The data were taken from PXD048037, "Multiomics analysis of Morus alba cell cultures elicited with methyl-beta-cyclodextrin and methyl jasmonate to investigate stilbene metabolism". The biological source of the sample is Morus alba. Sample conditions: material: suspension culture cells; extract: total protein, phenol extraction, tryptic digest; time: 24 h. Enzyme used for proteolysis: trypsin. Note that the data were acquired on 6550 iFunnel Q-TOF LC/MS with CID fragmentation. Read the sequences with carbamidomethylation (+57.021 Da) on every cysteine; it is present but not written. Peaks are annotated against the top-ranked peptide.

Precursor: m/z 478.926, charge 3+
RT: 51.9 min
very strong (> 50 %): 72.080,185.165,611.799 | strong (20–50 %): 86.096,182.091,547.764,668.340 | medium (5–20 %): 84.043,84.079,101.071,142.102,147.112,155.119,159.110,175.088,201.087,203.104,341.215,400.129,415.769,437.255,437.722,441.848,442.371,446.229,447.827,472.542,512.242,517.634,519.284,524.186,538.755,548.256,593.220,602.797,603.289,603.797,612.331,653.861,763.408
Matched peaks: 519.284 y(4), 763.408 y(6) +LM, 512.242 y(8)^2+ +MQ[Deamidated], 547.764 y(9)^2+ +A, 611.799 y(10)^2+ +Q, 668.340 y(11)^2+ +L, 341.215 b(3) +VLQ, 437.722 y(7)-H2O^2+, 538.755 y(9)-H2O^2+, 602.797 y(10)-H2O^2+, 603.289 y(10)-NH3^2+, 185.165 a(2), 72.080 V immonium, 84.043 Q-NH3 immonium, 84.079 K-NH3 immonium, 86.096 L/I immonium, 101.071 Q immonium
Candidate: VLQAMQ[Deamidated]LMTDKR [0.75]
Observed mass: 1433.756 Da